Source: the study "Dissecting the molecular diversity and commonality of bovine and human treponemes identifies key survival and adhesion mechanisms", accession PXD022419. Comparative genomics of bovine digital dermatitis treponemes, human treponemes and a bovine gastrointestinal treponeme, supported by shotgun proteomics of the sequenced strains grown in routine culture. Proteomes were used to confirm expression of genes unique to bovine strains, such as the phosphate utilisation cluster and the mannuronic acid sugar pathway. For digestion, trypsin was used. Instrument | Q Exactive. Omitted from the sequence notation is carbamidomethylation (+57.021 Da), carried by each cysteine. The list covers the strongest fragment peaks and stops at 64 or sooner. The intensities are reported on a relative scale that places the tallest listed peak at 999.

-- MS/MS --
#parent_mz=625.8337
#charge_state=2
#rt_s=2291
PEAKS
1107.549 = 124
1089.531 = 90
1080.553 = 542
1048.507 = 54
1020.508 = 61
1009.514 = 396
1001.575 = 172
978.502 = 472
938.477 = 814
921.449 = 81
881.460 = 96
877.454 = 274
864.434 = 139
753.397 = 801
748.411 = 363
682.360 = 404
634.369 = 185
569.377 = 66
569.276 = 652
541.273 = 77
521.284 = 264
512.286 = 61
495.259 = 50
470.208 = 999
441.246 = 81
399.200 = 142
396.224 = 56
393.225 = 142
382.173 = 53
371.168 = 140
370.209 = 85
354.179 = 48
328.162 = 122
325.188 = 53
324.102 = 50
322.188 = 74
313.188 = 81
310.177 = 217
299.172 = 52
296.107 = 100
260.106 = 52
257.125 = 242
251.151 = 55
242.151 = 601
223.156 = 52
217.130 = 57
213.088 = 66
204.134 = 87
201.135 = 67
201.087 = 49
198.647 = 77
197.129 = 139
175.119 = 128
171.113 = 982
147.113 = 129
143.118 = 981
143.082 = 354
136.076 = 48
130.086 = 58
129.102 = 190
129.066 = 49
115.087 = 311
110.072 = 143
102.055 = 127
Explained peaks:
  147.113 y(1) +K
  310.177 y(2) +Y
  470.208 y(3) +C
  569.276 y(4) +V
  682.360 y(5) +L
  753.397 y(6) +A
  881.460 y(7) +Q
  938.477 y(8) +G
  1009.514 y(9) +A
  1080.553 y(10) +A
  171.113 b(2) +AV
  242.151 b(3) +A
  313.188 b(4) +A
  370.209 b(5) +G
  129.102 y(1)-H2O
  130.086 y(1)-NH3
  864.434 y(7)-NH3
  921.449 y(8)-NH3
  143.118 a(2)
  115.087 internal-AA-CO
  129.066 internal-AG
  143.082 internal-AA
  257.125 internal-AGQ
  260.106 internal-VC
  296.107 internal-CY-CO
  299.172 internal-VAAG
  324.102 internal-CY
  328.162 internal-AAGQ
  136.076 immonium Y
Likeliest peptide: AVAAGQALVCYK (99%)
Cleavages seen: 10 of 11
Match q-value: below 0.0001
Residues the ladder does not order: A1-V2